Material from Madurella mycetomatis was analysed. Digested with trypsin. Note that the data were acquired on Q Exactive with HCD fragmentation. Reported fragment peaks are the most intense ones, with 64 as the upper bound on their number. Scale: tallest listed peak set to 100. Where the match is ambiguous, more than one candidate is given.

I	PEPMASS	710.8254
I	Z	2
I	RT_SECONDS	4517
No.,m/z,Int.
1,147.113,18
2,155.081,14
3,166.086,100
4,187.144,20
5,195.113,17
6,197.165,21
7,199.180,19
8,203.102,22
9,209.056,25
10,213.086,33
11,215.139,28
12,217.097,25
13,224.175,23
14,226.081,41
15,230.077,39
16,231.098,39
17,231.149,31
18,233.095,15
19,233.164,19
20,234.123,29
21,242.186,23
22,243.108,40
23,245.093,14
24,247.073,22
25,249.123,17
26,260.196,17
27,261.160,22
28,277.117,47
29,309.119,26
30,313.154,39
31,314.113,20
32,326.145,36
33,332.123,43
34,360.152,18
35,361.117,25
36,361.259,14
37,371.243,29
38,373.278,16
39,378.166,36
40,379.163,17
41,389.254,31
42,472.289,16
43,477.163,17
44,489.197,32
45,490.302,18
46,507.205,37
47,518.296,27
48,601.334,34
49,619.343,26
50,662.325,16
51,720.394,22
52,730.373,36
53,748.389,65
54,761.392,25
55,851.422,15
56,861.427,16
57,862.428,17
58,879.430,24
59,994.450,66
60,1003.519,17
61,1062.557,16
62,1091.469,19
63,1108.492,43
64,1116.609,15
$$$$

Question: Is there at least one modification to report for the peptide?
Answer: No, none.

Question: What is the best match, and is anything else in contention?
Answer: KLFETEMDNFF
ID confidence: 99%

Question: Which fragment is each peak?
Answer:
ion	m/z
y(1)	166.09
b(2)-H2O	224.18
b(2)	242.19
y(2)	313.15
internal FET-H2O	360.15
internal MDN	361.12
a(3)	361.26
b(3)-H2O	371.24
internal FET	378.17
b(3)	389.25
internal TEMD	477.16
a(4)	490.30
internal FETE	507.21
b(4)	518.30
b(5)-H2O	601.33
b(5)	619.34
a(6)	720.39
b(6)-H2O	730.37
b(6)	748.39
b(7)-H2O	861.43
b(7)-H2O isotope	862.43
b(7)	879.43
b(8)	994.45
b(9)-NH3	1091.47
b(9)	1108.49

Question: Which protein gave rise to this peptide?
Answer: UTP--glucose-1-phosphate uridylyltransferase (MMYC01_210161, A0A175VPZ3), residues 69 to 79.